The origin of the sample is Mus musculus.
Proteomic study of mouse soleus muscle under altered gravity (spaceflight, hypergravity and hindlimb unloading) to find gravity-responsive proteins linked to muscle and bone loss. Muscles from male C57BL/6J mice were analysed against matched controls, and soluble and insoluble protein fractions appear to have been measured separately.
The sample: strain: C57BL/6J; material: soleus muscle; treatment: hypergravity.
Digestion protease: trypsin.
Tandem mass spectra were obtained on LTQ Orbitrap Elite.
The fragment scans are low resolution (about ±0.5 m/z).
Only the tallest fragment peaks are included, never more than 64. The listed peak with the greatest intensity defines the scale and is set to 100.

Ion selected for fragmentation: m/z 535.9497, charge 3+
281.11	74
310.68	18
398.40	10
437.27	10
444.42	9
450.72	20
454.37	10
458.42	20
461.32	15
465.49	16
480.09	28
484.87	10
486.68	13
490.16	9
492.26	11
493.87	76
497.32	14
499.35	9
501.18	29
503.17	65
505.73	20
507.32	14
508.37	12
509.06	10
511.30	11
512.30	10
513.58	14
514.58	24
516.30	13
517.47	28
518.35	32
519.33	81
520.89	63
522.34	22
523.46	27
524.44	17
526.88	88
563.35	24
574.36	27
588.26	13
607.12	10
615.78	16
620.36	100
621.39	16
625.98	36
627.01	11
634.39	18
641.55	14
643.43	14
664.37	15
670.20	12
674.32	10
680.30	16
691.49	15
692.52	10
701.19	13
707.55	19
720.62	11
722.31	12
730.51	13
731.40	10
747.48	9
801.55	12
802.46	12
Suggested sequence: MQKEITALAPSTM[+57.0215]K - likely, 65%
Interpreted peaks: 458.42 [b8++], 493.87 [b9++], 517.47 [b4], 523.46 [y4], 620.36 [y5], 621.39 [y5 isotope], 691.49 [y6], 730.51 [b13++], 802.46 [b7]